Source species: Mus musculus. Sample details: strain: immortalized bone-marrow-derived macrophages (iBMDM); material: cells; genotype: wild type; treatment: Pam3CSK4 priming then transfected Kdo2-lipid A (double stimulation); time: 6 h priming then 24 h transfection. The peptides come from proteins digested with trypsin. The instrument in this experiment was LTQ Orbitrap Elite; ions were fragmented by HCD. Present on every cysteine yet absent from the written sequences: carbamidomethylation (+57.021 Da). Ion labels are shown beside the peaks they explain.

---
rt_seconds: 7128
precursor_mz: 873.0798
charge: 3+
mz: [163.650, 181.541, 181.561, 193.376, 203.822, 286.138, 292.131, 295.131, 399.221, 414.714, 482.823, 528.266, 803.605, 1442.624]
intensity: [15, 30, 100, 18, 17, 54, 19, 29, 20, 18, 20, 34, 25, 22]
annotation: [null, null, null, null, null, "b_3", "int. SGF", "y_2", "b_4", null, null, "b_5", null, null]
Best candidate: GVEIEGPLSAQTNWDIAHM[Oxidation]ISGFE, weak, 60% / something unlisted, weak, 40%
Observed mass: 2616.218 Da